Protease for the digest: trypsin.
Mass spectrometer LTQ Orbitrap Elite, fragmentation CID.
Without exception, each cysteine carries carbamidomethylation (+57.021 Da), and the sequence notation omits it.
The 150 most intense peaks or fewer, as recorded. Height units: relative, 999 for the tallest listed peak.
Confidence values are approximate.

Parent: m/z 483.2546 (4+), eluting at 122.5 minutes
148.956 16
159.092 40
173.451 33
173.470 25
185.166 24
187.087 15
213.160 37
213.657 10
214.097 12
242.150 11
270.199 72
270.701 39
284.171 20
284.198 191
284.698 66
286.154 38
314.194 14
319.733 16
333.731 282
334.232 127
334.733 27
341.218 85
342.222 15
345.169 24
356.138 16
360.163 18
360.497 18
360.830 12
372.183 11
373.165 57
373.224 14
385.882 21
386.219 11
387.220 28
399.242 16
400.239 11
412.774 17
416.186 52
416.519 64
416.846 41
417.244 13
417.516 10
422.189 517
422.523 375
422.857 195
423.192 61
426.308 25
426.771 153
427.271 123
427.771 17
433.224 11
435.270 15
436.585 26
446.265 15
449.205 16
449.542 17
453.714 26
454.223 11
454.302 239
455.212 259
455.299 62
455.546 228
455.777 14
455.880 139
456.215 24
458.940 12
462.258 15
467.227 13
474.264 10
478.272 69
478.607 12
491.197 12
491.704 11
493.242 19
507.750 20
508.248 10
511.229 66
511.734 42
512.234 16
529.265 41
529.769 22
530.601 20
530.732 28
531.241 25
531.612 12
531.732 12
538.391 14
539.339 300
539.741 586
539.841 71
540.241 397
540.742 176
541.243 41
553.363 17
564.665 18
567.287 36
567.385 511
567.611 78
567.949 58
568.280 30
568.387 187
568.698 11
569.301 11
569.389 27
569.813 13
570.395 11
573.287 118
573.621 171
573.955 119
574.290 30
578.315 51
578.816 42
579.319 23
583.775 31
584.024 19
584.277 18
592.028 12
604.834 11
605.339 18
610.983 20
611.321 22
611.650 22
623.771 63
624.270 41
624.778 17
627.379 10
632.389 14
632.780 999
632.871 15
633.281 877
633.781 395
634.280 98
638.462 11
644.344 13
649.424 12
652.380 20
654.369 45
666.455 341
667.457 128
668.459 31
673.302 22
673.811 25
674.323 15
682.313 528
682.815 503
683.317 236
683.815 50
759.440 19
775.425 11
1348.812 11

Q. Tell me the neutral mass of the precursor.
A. Result 1928.989 Da; calc: (m/z − 1.00728) × 4.

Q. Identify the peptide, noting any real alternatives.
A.
#1 VLQIIVWGDYGRMDHK, secure

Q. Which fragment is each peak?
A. immonium W at 159.092, a2 at 185.166, b2 at 213.160, internal LQ at 242.150, y2 at 284.171, internal VW at 286.154, b3 at 341.218, b3 M+1 at 342.222, internal GRM at 345.169, y9(3+) at 360.163, y9(3+) M+1 at 360.497, y9(3+) M+2 at 360.830, y6(2+) at 372.183, internal IVW at 399.242, y10(3+) at 422.189, y10(3+) M+1 at 422.523, y10(3+) M+2 at 422.857, y10(3+) M+3 at 423.192, a4 at 426.308, y7(2+) at 453.714, b4 at 454.302, y11(3+) at 455.212, y11(3+) M+1 at 455.546, y11(3+) M+2 at 455.880, y11(3+) M+3 at 456.215, y8(2+) at 511.229, y8(2+) M+1 at 511.734, y8(2+) M+2 at 512.234, y13(3+) at 530.601, y9-H2O(2+) at 530.732, y9(2+) at 539.741, y9(2+) M+1 at 540.241, y9(2+) M+2 at 540.742, y9(2+) M+3 at 541.243, b5 at 567.385, y14(3+) at 573.287, y14(3+) M+1 at 573.621, y14(3+) M+2 at 573.955, y14(3+) M+3 at 574.290, y15(3+) at 610.983, y15(3+) M+1 at 611.321, y15(3+) M+2 at 611.650, y10-H2O(2+) at 623.771, y10-H2O(2+) M+1 at 624.270, y10(2+) at 632.780, y10(2+) M+1 at 633.281, y10(2+) M+2 at 633.781, y10(2+) M+3 at 634.280, a6 at 638.462, b6-NH3 at 649.424, b6 at 666.455, b6 M+1 at 667.457, b6 M+2 at 668.459, y11-H2O(2+) at 673.302, y11(2+) at 682.313, y11(2+) M+1 at 682.815, y11(2+) M+2 at 683.317, y11(2+) M+3 at 683.815

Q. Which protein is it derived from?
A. Regulating synaptic membrane exocytosis protein 2 (Rims2, Q9EQZ7), residues 1456 to 1471.

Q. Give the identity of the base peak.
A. The m/z 632.780 peak is y10(2+), meaning the last 10 residues (WGDYGRMDHK), charge 2+.

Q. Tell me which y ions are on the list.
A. y2, y6, y7, y8, y9, y10, y11, y13, y14 and y15.

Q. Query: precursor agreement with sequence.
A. Against the calculated m/z of 483.2555, the error is -2.0 ppm.